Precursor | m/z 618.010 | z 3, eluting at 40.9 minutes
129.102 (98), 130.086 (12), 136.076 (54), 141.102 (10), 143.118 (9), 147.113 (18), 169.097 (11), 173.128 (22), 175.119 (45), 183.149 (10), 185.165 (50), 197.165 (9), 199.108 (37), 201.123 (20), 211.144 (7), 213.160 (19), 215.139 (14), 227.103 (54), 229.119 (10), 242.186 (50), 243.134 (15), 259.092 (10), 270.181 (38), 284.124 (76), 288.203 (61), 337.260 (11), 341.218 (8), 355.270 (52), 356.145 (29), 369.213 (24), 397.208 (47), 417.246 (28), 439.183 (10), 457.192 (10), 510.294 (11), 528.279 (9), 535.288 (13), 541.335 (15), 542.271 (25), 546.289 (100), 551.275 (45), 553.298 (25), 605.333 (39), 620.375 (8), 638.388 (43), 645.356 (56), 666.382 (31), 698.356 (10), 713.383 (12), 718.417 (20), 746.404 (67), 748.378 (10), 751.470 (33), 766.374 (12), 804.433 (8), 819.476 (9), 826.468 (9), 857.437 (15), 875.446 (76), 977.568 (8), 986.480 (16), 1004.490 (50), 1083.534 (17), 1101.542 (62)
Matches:
1) IKIPADLPEETVEQ(deam)IR [near certain]
Chemical formula: C82H138N20O28
Monoisotopic mass: 1850.9989 Da
Source protein: D-alanine--D-alanine ligase (ddl, A3DGS7)
Protein's organism: Acetivibrio thermocellus
Residues the ladder does not order: I1-K2, P4-D6
Peak annotations:
129.102 98 ?
130.086 12 ?
136.076 54 ?
141.102 10 internal PA-CO
143.118 9 ?
147.113 18 ?
169.097 11 internal PA
173.128 22 internal TV-CO
175.119 45 y1
183.149 10 internal IP-CO
185.165 50 ?
197.165 9 ?
199.108 37 internal PE-CO
201.123 20 internal TV
211.144 7 internal IP
213.160 19 ?
215.139 14 internal Q(deam)I-CO
227.103 54 internal PE
229.119 10 internal DL
242.186 50 b2
243.134 15 internal Q(deam)I
259.092 10 internal EE
270.181 38 ?
284.124 76 internal PAD
288.203 61 y2
337.260 11 b3-H2O
341.218 8 ?
355.270 52 b3
356.145 29 internal PEE
369.213 24 ?
397.208 47 internal IPAD
417.246 28 y3
439.183 10 ?
457.192 10 internal PEET
510.294 11 ?
528.279 9 y4-H2O
535.288 13 ?
541.335 15 ?
542.271 25 y9-H2O^2+
546.289 100 y4
551.275 45 y9^2+
553.298 25 ?
605.333 39 ?
620.375 8 b6-H2O
638.388 43 b6
645.356 56 y5
666.382 31 ?
698.356 10 ?
713.383 12 ?
718.417 20 ?
746.404 67 y6
748.378 10 ?
751.470 33 b7
766.374 12 ?
804.433 8 ?
819.476 9 ?
826.468 9 ?
857.437 15 y7-H2O
875.446 76 y7
977.568 8 b9
986.480 16 y8-H2O
1004.490 50 y8
1083.534 17 y9-H2O
1101.542 62 y9

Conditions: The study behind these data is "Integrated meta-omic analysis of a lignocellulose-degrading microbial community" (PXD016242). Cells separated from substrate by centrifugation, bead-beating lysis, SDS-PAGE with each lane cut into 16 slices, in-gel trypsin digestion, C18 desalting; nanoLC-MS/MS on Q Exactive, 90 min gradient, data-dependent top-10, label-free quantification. Sample conditions: organism: SEM1b microbial consortium (Ruminiclostridium thermocellum, Coprothermobacter proteolyticus, Methanothermobacter thermautotrophicus and others); material: cells from culture; medium: spruce cellulose medium; time: 23 h. Protease used: trypsin. Instrument: Q Exactive; fragmentation: HCD.